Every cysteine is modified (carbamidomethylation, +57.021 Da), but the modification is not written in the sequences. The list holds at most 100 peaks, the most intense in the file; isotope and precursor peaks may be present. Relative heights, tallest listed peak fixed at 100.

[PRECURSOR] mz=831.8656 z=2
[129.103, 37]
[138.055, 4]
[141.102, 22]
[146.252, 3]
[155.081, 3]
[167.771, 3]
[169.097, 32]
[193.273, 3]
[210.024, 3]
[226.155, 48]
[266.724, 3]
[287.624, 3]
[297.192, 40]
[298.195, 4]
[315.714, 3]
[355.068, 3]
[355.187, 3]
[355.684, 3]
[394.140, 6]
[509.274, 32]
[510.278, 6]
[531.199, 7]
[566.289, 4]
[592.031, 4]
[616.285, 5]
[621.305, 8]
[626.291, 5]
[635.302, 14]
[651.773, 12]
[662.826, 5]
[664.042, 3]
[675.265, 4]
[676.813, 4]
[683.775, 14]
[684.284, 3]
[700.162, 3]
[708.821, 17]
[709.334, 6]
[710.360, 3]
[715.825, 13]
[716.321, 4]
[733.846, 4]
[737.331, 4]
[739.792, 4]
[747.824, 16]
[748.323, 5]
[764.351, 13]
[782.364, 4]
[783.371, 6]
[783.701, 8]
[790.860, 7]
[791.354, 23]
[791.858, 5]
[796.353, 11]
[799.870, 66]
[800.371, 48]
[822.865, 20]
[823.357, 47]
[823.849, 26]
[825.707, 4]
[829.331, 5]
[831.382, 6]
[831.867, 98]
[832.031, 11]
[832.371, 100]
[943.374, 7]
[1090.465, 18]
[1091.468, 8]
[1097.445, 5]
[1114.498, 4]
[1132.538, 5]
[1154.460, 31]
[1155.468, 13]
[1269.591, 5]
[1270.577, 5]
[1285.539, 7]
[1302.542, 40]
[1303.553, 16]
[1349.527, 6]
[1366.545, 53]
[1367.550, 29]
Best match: APKPDGPGGGPGGSHM[+15.9949]GGN (secure)
Modified residues: oxidation on M16
Chemical formula: C67H103N23O25S
Calculated mass: 1661.7216 Da
Precursor error: -3.0 ppm
Intensity explained: 79%
Measured neutral mass: 1661.717 Da
Interpreted peaks: 832.371 is prec++ isotope; 831.867 is prec++; 799.870 is prec-CH4SO++; 1366.545 is y16; 800.371 is prec-CH4SO++ isotope; 226.155 is internal PK; 823.357 is prec-NH3++; 297.192 is b3; 1302.542 is y16-CH4SO; 509.274 is b5; 169.097 is b2; 1154.460 is y14; 1367.550 is y16 isotope; 141.102 is a2; 822.865 is prec-H2O++; 1090.465 is y14-CH4SO; 708.821 is b16++; 747.824 is y17++; 1303.553 is y16-CH4SO isotope; 683.775 is y16++; 635.302 is b15++; 715.825 is y17-CH4SO++; 1155.468 is y14 isotope; 764.351 is y18-CH4SO++; 651.773 is y16-CH4SO++; 796.353 is y18++; 1091.468 is y14-CH4SO isotope; 531.199 is y5; 943.374 is y11; 1349.527 is y16-NH3; 510.278 is b5 isotope; 394.140 is y4; 748.323 is y17++ isotope; 1097.445 is y13; 829.331 is y9; 1269.591 is b15; 1132.538 is b14; 566.289 is b6; 737.331 is b17++; 716.321 is y17-CH4SO++ isotope; 675.265 is y16-NH3++; 298.195 is b3 isotope; 155.081 is internal GP

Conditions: The sample material stems from Homo sapiens. The sample: material: lung tissue; clinical group: lung adenocarcinoma tumor; method: nanoLC-MS/MS, Q Exactive Plus, data-dependent, label-free. The technique used to fragment the peptides was HCD.